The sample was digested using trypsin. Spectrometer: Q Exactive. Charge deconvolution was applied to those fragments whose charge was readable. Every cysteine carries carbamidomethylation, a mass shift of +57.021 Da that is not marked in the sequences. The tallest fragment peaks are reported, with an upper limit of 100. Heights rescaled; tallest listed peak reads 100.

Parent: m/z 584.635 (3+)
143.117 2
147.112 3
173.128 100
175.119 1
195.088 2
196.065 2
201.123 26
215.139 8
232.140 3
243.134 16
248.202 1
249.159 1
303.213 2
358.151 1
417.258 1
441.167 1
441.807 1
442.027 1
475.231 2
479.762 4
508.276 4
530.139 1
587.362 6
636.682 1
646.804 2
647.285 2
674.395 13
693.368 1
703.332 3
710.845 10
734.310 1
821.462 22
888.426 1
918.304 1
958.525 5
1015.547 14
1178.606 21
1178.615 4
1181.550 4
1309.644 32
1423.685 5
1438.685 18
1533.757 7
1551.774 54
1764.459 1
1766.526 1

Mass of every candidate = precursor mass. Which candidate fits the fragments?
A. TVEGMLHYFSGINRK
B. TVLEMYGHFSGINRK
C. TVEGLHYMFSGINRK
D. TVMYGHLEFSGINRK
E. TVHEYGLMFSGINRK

Answer: B, TVLEMYGHFSGINRK. b and y ions with a match: 8 for A, 15 for B, 8 for C, 8 for D and 8 for E.

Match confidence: 0.99
Peak annotations:
  147.112 y1
  303.213 y2
  417.258 y3
  587.362 y5
  674.395 y6
  821.462 y7
  958.525 y8
  479.762 y8++
  1015.547 y9
  508.276 y9++
  1178.606 y10
  1309.644 y11
  1438.685 y12
  1551.774 y13
  201.123 b2
  710.845 y12-H2O++
  1533.757 y13-H2O
  173.128 a2
  195.088 int. GH
  215.139 int. LE-CO
  243.134 int. LE
  358.151 int. YGH